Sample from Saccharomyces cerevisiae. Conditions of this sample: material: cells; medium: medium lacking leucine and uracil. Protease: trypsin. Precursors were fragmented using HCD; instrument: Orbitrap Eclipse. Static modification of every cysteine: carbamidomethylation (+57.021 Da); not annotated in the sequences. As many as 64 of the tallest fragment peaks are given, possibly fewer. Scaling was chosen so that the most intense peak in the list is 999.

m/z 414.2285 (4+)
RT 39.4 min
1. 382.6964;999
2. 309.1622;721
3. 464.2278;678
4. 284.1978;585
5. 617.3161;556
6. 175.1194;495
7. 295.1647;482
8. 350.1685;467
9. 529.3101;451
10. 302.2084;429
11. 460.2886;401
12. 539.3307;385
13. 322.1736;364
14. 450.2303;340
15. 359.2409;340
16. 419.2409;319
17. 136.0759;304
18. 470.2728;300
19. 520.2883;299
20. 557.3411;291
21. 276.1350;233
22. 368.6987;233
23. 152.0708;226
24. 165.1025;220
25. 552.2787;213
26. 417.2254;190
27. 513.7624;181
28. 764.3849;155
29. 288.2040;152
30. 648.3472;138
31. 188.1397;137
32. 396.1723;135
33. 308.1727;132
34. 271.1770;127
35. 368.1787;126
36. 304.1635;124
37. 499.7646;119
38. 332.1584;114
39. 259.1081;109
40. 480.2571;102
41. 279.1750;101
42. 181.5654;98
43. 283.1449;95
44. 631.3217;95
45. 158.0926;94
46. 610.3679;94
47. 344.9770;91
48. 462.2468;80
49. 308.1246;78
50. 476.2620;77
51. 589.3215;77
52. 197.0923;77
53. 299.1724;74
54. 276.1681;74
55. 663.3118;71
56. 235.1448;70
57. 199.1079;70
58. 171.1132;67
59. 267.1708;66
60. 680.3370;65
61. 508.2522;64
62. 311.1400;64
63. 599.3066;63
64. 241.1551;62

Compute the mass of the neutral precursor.
1652.885 Da, where the mass equals 4 times (m/z − 1.00728).

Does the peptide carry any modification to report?
Yes, record acetylation on K2.

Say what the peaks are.
* 175.1194 = y1+ +R
* 288.2040 = y2+ +L
* 359.2409 = y3+ +A
* 460.2886 = y4+ +T
* 557.3411 = y5+ +P
* 279.1750 = y5++
* 308.1727 = b2+ +HK(ac)
* 480.2571 = b4+ +AT
* 617.3161 = b5+ +H
* 309.1622 = b5++
* 764.3849 = b6+ +F
* 382.6964 = b6++
* 464.2278 = b7++ +Y
* 513.7624 = b8++ +V
* 158.0926 = y1-NH3+
* 271.1770 = y2-NH3+
* 539.3307 = y5-H2O+
* 610.3679 = y6-H2O+
* 462.2468 = b4-H2O+
* 599.3066 = b5-H2O+
* 589.3215 = a5+
* 171.1132 = internal VA
* 199.1079 = internal PT
* 283.1449 = internal FY-CO
* 311.1400 = internal FY
* 136.0759 = Imm-Y

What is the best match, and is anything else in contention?
HK(ac)ATHFYVAPTALR - 95%; alternatively (ac)-HKATHFYVAPTALR - 5%
Too few site-determining ions to place the modification firmly.

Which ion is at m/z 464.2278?
m/z 464.2278 = b7++; the first 7 residues (HKATHFY), charge 2+.